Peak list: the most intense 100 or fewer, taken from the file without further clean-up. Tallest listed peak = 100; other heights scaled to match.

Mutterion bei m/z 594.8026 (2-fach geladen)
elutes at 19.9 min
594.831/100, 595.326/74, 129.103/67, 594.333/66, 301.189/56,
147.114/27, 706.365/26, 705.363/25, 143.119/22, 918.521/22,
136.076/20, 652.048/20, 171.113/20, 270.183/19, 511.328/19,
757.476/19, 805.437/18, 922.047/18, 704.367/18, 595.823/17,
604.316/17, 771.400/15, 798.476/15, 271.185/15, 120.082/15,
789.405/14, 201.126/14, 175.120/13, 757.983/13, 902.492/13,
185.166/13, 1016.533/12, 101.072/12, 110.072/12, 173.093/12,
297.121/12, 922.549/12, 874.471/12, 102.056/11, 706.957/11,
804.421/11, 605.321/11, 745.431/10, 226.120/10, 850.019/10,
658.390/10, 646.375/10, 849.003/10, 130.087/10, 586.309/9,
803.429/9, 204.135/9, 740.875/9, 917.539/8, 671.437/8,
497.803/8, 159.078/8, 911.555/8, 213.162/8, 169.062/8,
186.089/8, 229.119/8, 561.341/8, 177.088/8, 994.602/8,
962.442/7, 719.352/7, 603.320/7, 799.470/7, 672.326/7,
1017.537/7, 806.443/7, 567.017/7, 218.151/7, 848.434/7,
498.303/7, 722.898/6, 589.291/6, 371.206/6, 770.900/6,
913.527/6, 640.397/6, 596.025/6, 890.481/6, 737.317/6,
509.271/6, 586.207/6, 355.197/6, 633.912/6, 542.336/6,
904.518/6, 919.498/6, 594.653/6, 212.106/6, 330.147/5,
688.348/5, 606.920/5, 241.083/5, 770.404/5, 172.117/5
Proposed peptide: EGQESFPLPGK (0.99)
Elemental formula: C53H81N13O18; Calculated monoisotopic mass: 1187.5823 Da; Precursor error: +7.1 ppm; Explained intensity: 21%; Protein: Phosphoglucomutase (DEACI_2489, A0A8S0X5N7); Residues: 458-468; Observed mass: 1187.591 Da; Order not fixed by the main ion series: E1-Q3, P7-L8
Labelled peaks:
| m/z | ion |
|---|---|
| 129.10 | y1-H2O+ |
| 301.19 | y3+ |
| 147.11 | y1+ |
| 511.33 | y5+ |
| 120.08 | immonium F |
| 101.07 | immonium Q |
| 297.12 | b3-H2O+ |
| 874.47 | y8+ |
| 102.06 | a1+ |
| 745.43 | y7+ |
| 658.39 | y6+ |
| 130.09 | y1-NH3+ |
| 204.14 | y2+ |
| 159.08 | a2+ |
| 169.06 | b2-H2O+ |

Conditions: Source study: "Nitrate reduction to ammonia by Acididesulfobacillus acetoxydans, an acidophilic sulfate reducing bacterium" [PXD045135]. Biological source: Acididesulfobacillus acetoxydans. Protein cleavage by trypsin. Fragment spectra were generated by HCD and measured on Orbitrap Exploris 480.